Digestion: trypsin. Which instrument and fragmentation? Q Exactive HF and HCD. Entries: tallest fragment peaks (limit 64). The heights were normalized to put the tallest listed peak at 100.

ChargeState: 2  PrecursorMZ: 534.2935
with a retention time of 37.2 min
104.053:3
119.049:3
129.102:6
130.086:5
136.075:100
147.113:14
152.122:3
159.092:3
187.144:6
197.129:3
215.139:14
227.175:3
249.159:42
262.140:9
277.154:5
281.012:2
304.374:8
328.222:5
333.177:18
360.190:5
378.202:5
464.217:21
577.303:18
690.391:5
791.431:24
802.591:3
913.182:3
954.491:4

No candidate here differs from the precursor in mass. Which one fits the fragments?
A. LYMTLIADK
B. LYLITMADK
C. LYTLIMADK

The answer is C, LYTLIMADK. Count the b and y ions that match: 6 for A, 7 for B and 10 for C.

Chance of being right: 99%
Interpreted peaks: 104.053 [Imm-M] | 129.102 [y1-H2O] | 130.086 [y1-NH3] | 136.075 [Imm-Y] | 147.113 [y1] | 187.144 [int(TL-CO)] | 197.129 [int(TL-H2O)] | 215.139 [int(TL)] | 227.175 [int(LI)] | 249.159 [a2] | 262.140 [y2] | 277.154 [b2] | 328.222 [int(TLI)] | 333.177 [y3] | 360.190 [b3-H2O] | 378.202 [b3] | 464.217 [y4] | 577.303 [y5] | 690.391 [y6] | 791.431 [y7] | 954.491 [y8]